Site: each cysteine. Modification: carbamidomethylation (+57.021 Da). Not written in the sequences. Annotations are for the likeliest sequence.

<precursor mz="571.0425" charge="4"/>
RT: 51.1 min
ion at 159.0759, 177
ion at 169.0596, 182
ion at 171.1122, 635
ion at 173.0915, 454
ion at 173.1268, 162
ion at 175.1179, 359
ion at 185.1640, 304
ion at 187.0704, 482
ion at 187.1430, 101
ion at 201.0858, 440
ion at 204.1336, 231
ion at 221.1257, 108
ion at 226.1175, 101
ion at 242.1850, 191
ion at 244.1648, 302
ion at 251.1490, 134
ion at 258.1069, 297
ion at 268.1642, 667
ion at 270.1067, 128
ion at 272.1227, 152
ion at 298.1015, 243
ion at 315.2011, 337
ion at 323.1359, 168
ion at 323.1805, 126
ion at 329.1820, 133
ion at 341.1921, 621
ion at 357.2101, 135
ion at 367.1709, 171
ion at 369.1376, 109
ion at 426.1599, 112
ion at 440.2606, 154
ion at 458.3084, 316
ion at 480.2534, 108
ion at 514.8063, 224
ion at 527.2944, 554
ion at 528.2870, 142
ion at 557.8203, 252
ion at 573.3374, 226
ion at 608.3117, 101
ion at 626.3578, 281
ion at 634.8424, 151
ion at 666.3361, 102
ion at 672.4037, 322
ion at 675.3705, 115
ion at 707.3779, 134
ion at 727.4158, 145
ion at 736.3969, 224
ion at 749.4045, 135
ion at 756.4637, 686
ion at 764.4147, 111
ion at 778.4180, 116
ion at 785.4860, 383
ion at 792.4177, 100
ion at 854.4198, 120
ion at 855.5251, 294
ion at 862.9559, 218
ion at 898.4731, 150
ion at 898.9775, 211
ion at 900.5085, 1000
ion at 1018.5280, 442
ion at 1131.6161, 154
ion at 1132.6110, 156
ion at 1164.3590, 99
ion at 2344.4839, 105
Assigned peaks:
y2 +GK	204.1336
y3 +H	341.1921
y4 +V	440.2606
y5 +S	527.2944
y6 +V	626.3578
y7 +T	727.4158
y10 +GAY	1018.5280
y11 +I	1131.6161
y12 2+ +H	634.8424
y17 2+	862.9559
y18 2+ +A	898.4731
b2 +VA	171.1122
y3-H2O	323.1805
int AEG	258.1069
int GGIT	329.1820
int TQH	367.1709
int ITQH	480.2534
y18 2+ iso1	898.9775
y11 iso1	1132.6110
Peptide call: VAEGEAGGITQHIGAYTVSVHGK
Confidence: near certain
Close rivals: n/a
Modified residues: none
Formula: C99H157N29O33
Calculated mass: 2280.1499 Da
Mass error: -3.9 ppm
Explained intensity: 31%
Bonds covered: 12 of 22
Source protein: Translation initiation factor IF-2 (infB, A0A0K2GJQ7)
Residues: 364-386

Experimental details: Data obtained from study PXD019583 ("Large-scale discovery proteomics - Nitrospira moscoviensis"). Species: Nitrospira moscoviensis. The sample: run type: fraction series; strain: M-1; genome: NZ_CP011801.1; material: cells; medium: NOB mineral salts medium with nitrite; setting: membrane bioreactor, steady state; extract: soluble protein fraction, high pH reversed-phase fractionated; fraction: high pH fraction 8. Peptides were generated by digestion with trypsin. Spectra from Q Exactive.